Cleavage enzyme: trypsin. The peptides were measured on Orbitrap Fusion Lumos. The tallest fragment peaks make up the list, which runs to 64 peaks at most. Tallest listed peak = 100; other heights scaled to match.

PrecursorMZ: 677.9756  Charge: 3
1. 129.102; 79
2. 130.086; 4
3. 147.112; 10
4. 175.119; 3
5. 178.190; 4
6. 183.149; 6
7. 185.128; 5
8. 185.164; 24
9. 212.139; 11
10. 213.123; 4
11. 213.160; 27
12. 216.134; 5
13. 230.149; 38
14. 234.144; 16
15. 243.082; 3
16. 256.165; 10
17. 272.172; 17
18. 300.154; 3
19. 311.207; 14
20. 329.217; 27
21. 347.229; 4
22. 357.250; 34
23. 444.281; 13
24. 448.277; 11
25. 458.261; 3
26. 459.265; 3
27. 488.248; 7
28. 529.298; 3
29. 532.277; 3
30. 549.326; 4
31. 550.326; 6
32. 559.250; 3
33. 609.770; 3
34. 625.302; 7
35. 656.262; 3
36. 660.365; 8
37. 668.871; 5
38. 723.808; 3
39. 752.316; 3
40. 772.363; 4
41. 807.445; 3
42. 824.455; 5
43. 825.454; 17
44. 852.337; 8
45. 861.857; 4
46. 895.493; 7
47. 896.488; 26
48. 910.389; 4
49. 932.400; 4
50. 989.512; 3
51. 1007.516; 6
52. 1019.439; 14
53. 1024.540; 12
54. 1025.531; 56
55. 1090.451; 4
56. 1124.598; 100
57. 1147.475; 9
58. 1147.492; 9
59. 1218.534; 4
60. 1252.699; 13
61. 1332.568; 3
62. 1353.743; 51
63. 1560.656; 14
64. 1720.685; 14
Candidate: VLVC(cam)GGNGGAGASC(cam)FHSEPR
Confidence: 99%
Modified residues: carbamidomethylation on C4 and carbamidomethylation on C14
Formula: C83H130N28O28S2
Calculated mass: 2030.9051 Da
Precursor mass error: -0.1 ppm
Explained intensity: 21%
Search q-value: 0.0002
Precursor neutral mass: 2030.905 Da
Order taken from the database: V1-L2, G11-A12, S17-E18
Ion assignments: 175.119 is y1+; 272.172 is y2+; 488.248 is y4+; 625.302 is y5+; 772.363 is y6+; 932.400 is y7+; 1019.439 is y8+; 1147.492 is y10+; 1218.534 is y11+; 609.770 is y11++; 1332.568 is y13+; 723.808 is y14++; 752.316 is y15++; 1560.656 is y16+; 1720.685 is y17+; 910.389 is y18++; 213.160 is b2+; 852.337 is y17-NH3++; 185.164 is a2+